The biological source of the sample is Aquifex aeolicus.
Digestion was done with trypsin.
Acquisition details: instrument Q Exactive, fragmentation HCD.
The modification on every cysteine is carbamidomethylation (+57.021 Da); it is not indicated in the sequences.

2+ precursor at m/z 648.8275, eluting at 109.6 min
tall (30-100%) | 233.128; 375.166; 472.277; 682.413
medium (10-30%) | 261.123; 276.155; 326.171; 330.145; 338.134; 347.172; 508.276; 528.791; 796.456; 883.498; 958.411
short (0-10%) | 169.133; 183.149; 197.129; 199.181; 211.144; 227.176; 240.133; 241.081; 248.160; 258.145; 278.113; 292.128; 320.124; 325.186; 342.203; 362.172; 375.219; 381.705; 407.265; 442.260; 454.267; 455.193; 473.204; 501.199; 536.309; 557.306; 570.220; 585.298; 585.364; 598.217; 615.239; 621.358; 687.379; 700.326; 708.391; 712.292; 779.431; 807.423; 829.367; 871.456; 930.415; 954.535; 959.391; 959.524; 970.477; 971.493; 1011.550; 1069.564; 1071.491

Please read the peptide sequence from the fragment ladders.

At charge 2+, a precursor m/z of 648.8275 gives a neutral mass of 1295.640 Da.

From a start of water plus a proton (19.018), the y ions read from the C-terminal end:
y2 276.155: +257.137 = a gap consistent with E + K, or R + T
y3 375.219: +99.064 = V
y4 472.277: +97.058 = P
y5 585.364: +113.087 = L/I
y6 682.413: +97.049 = P
y7 796.456: +114.043 = N
y8 959.524: +163.068 = Y
The whole peptide (MH+) lies 337.12 above the last y ion, matching an open gap

b ladder from the N-terminus, baseline proton = 1.007:
b? 241.081: +240.074 = an open gap
b? 338.134: +97.053 = P
b? 501.199: +163.065 = Y
b? 615.239: +114.040 = N
b? 712.292: +97.053 = P

Combined: {240.074}PYNPLPV{257.137}. These steps give only the mass of each gap. Each L may be isoleucine.

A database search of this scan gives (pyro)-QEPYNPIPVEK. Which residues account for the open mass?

(pyro)-QE accounts for the 240.074 gap (calc. 240.075).
EK accounts for the 257.137 gap (calc. 257.138).
Its calculated mass is 1295.640 Da, and the precursor gives 1295.640.

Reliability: 99%
Annotated peaks: 169.133 = internal PV-CO, 183.149 = internal PI-CO, 197.129 = internal PV, 211.144 = internal PI, 233.128 = internal PY-CO, 241.081 = b(2), 258.145 = y(2)-H2O, 261.123 = internal PY, 276.155 = y(2), 278.113 = internal YN, 320.124 = b(3)-H2O, 325.186 = internal NPI, 326.171 = internal PVE, 338.134 = b(3), 375.166 = internal PYN, 375.219 = y(3), 407.265 = internal PIPV, 454.267 = y(4)-H2O, 472.277 = y(4), 473.204 = a(4), 501.199 = b(4), 528.791 = y(9)(2+), 536.309 = internal PIPVE, 585.364 = y(5), 598.217 = b(5)-NH3, 615.239 = b(5), 682.413 = y(6), 712.292 = b(6), 779.431 = y(7)-NH3, 796.456 = y(7), 959.524 = y(8)